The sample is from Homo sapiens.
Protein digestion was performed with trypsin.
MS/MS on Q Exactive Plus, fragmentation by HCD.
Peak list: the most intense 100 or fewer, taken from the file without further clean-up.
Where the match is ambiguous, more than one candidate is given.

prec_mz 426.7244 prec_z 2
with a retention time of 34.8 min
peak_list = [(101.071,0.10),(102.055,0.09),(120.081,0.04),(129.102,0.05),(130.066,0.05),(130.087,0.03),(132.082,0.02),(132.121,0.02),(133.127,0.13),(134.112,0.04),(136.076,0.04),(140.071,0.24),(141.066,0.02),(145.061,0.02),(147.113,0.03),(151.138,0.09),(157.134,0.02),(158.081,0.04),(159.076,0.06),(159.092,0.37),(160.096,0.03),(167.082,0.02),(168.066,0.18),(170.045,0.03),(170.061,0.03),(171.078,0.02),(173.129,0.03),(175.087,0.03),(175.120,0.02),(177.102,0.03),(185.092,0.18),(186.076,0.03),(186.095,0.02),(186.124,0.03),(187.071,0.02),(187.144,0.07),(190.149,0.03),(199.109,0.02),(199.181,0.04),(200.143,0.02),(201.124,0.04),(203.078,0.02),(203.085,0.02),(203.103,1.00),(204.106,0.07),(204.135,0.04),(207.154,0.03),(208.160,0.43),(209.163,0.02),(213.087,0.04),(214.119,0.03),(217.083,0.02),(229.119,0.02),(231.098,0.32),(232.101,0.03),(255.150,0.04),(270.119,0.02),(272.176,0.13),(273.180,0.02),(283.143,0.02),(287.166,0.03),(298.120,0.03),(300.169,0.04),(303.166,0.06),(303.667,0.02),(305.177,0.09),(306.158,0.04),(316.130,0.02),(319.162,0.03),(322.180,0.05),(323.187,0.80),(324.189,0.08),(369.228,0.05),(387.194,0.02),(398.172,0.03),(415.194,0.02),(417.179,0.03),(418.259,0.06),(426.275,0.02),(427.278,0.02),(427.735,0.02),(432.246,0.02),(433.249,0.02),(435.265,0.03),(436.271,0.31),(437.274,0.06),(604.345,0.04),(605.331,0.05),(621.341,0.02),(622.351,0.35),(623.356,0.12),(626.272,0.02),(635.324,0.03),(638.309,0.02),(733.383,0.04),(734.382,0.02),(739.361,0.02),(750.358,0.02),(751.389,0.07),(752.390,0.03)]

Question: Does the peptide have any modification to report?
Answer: Yes, the following: a SILAC label on K7.

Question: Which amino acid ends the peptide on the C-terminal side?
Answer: K = lysine.

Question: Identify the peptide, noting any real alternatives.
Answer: TEWLDGK[Label:2H(4)], probability 0.99

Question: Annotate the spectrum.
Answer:
102.06	Imm-E
133.13	y1-H2O+
134.11	y1-NH3+
151.14	y1+
159.09	Imm-W
160.10	Imm-W iso1
190.15	y2-H2O+
201.12	internal-LD-CO
203.10	a2+
204.11	a2+ iso1
208.16	y2+
209.16	y2+ iso1
213.09	b2-H2O+
229.12	internal-LD
231.10	b2+
232.10	b2+ iso1
272.18	internal-WL-CO
273.18	internal-WL-CO iso1
298.12	internal-EW-H2O
300.17	internal-WL
303.17	y5-NH3++
303.67	y5-NH3++ iso1
305.18	y3-H2O+
306.16	y3-NH3+
316.13	internal-EW
323.19	y3+
324.19	y3+ iso1
417.18	b3+
418.26	y4-H2O+
436.27	y4+
437.27	y4+ iso1
604.35	y5-H2O+
622.35	y5+
623.36	y5+ iso1
733.38	y6-H2O+
734.38	y6-H2O+ iso1
751.39	y6+
752.39	y6+ iso1

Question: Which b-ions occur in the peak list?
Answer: b2 and b3.